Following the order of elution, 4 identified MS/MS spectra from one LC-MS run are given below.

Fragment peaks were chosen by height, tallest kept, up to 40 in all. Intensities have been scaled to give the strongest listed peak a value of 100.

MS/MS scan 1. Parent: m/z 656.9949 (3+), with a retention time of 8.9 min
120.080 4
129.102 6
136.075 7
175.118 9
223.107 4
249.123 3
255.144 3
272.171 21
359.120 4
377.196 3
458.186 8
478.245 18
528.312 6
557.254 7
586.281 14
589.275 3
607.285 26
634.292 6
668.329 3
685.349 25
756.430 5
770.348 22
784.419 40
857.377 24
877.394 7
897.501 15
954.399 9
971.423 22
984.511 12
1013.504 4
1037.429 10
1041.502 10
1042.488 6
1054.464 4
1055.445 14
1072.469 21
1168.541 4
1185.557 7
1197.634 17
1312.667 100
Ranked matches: {"KVDQDVVITNSYETAMR": "confident"}
PTMs: none | Matched intensity: 56% | Bonds covered: 11 of 16 | Order taken from the database: K1-D5, A15-M16
Marked peaks: 175.12: y1, 377.20: y3, 478.25: y4, 607.29: y5, 770.35: y6, 857.38: y7, 971.42: y8, 1072.47: y9, 1185.56: y10, 586.28: b5, 685.35: b6, 784.42: b7, 897.50: b8, 589.28: y5-H2O, 954.40: y8-NH3, 1054.46: y9-H2O, 1055.45: y9-NH3, 668.33: b6-NH3, 359.12: int. DQD, 458.19: int. VDQD, 136.08: immonium Y

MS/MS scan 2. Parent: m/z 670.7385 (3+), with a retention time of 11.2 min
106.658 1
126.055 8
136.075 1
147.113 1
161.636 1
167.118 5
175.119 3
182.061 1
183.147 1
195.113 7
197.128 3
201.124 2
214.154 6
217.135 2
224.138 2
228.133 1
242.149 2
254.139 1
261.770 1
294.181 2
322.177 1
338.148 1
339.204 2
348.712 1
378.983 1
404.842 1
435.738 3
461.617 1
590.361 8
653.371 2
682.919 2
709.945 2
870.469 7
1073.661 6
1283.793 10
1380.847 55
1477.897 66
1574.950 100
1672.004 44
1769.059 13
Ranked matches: {"QLPPPPPPIPPPRPLIQR": "fairly confident"}
PTMs: none | Matched intensity: 87% | Bonds covered: 8 of 17 | Order taken from the database: Q1-L2, P8-I9, P10-Q17
Marked peaks: 175.12: y1, 1073.66: y9, 1283.79: y11, 1380.85: y12, 1477.90: y13, 1574.95: y14, 1672.00: y15, 1769.06: y16, 590.36: y16 3+, 242.15: b2, 339.20: b3, 224.14: b2-H2O, 322.18: b3-NH3, 214.15: a2, 167.12: int. PP-CO, 195.11: int. PP

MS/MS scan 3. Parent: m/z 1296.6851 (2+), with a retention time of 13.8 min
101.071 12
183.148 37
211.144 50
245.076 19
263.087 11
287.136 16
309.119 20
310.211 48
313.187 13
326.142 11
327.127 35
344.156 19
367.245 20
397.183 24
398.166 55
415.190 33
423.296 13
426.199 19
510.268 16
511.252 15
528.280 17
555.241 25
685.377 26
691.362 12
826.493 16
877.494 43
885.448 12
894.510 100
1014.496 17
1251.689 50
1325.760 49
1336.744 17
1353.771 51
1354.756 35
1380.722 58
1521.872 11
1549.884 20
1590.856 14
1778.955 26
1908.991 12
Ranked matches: {"QSQALPLRPPPPAPVNDEPIVIED": "fairly confident"}
PTMs: none | Matched intensity: 77% | Bonds covered: 9 of 23 | Order taken from the database: Q1-Q3, P6-R8, P9-A13, P14-V15, N16-D17, P19-I22, E23-D24
Marked peaks: 263.09: y2, 685.38: y6, 344.16: b3, 415.19: b4, 528.28: b5, 894.51: b8, 1353.77: b13, 1549.88: b15, 1778.96: b17, 245.08: y2-H2O, 326.14: b3-H2O, 327.13: b3-NH3, 397.18: b4-H2O, 398.17: b4-NH3, 510.27: b5-H2O, 511.25: b5-NH3, 877.49: b8-NH3, 1336.74: b13-NH3, 101.07: a1, 1325.76: a13, 183.15: int. LP-CO, 211.14: int. LP, 287.14: int. SQA, 310.21: int. PIV, 313.19: int. QAL, 367.25: int. PLR, 423.30: int. PIVI, 426.20: int. PVND, 555.24: int. PVNDE

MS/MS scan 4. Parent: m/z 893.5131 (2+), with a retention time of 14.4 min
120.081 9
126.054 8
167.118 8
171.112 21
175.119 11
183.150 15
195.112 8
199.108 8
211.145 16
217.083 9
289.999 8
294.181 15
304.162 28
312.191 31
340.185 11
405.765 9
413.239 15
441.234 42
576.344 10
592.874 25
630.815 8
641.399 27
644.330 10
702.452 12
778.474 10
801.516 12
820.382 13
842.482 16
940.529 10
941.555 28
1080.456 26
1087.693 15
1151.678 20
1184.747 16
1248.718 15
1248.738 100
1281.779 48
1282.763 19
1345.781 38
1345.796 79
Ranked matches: {"TPLEPPPIVVVVM(+15.99)GPPK": "fairly confident"}
PTMs: oxidation on M13 | Matched intensity: 57% | Bonds covered: 7 of 16 | Order taken from the database: T1-P2, P7-I8, V10-K17
Marked peaks: 842.48: y8, 941.56: y9, 1151.68: y11, 576.34: y11 2+, 1248.74: y12, 1345.80: y13, 199.11: b2, 312.19: b3, 441.23: b4, 1087.69: y11-CH4SO, 1184.75: y12-CH4SO, 294.18: b3-H2O, 171.11: a2, 413.24: a4, 167.12: int. PP-CO, 183.15: int. PL-CO, 195.11: int. PP, 211.15: int. PL, 340.19: int. PLE

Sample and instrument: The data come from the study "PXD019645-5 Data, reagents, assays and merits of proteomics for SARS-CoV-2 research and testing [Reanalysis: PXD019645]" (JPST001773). Enzyme: trypsin. Instrument of acquisition: Orbitrap Fusion Lumos.